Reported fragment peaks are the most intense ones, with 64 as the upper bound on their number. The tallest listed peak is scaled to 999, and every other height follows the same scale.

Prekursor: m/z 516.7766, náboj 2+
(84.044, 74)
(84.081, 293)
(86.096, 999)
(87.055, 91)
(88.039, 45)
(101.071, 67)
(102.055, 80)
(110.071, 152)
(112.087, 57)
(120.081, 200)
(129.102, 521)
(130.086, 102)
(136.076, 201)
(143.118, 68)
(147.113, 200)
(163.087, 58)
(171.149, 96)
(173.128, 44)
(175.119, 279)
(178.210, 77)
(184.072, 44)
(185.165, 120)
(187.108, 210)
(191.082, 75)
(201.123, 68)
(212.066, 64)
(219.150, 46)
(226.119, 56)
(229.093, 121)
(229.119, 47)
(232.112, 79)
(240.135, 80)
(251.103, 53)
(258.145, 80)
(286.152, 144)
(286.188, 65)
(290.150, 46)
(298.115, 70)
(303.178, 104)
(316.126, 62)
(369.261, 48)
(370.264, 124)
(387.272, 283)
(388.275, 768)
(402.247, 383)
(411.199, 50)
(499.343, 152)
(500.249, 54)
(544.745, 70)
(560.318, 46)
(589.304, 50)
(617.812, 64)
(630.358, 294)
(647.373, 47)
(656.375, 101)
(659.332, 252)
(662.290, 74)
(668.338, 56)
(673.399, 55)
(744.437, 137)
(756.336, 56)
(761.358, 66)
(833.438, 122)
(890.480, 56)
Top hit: none found
Observed mass: 1031.539 Da

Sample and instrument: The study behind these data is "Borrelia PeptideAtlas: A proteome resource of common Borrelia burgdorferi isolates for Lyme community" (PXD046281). Organism of origin: Borreliella burgdorferi. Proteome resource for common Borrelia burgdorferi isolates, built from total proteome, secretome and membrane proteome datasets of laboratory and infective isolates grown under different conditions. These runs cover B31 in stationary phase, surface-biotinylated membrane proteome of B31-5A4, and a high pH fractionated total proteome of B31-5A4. The sample: run type: fraction series; strain: B31-5A4; extract: total proteome, high pH reversed-phase fractionation; fraction: fraction 2.